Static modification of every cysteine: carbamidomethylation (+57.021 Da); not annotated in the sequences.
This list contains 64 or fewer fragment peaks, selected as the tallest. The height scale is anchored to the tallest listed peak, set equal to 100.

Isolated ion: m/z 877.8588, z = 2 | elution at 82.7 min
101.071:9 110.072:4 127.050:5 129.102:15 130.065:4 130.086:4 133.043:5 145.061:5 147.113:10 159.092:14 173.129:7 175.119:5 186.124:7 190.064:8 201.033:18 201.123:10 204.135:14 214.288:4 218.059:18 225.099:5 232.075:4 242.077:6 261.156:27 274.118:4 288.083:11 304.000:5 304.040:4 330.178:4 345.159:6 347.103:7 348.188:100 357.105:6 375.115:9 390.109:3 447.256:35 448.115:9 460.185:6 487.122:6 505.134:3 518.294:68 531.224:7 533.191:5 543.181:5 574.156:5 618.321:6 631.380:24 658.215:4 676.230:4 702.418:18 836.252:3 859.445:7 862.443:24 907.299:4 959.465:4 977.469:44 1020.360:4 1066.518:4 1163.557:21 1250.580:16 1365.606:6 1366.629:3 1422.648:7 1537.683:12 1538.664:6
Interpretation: GCN[+0.9840]GDSWDCAIAVSGGK [almost certain]
Theoretical neutral mass: 1753.7036 Da | Explained intensity: 80% | Bonds covered: 15 of 16 | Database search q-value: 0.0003 | Observed mass: 1753.703 Da | Order not fixed by the main ion series: G1-C2
Interpreted peaks:
101.071 9 unassigned
110.072 4 unassigned
127.050 5 internal SG-18
129.102 15 y1-18
130.065 4 unassigned
130.086 4 y1-17
133.043 5 imm(C(cam))
145.061 5 internal SG
147.113 10 y1
159.092 14 imm(W)
173.129 7 unassigned
175.119 5 unassigned
186.124 7 y2-18
190.064 8 a2
201.033 18 unassigned
201.123 10 unassigned
204.135 14 y2
214.288 4 unassigned
218.059 18 b2
225.099 5 unassigned
232.075 4 internal CA
242.077 6 unassigned
261.156 27 y3
274.118 4 internal SW
288.083 11 internal N[+0.9840]GD
304.000 5 unassigned
304.040 4 unassigned
330.178 4 y4-18
345.159 6 internal CAI
347.103 7 internal DCA
348.188 100 y4
357.105 6 unassigned
375.115 9 internal N[+0.9840]GDS
390.109 3 b4
447.256 35 y5
448.115 9 internal CN[+0.9840]GD
460.185 6 internal DCAI
487.122 6 b5-18
505.134 3 b5
518.294 68 y6
531.224 7 unassigned
533.191 5 unassigned
543.181 5 unassigned
574.156 5 b6-18
618.321 6 unassigned
631.380 24 y7
658.215 4 unassigned
676.230 4 unassigned
702.418 18 y8
836.252 3 unassigned
859.445 7 unassigned
862.443 24 y9
907.299 4 unassigned
959.465 4 y10-18
977.469 44 y10
1020.360 4 unassigned
1066.518 4 unassigned
1163.557 21 y11
1250.580 16 y12
1365.606 6 y13
1366.629 3 unassigned
1422.648 7 y14
1537.683 12 y15
1538.664 6 unassigned

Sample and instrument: The origin of the sample is Helicobacter cinaedi CCUG 18818 = ATCC BAA-847. Sample conditions: strain: ATCC BAA-847. The proteins were cleaved with trypsin. Instrument for these spectra: Q Exactive HF.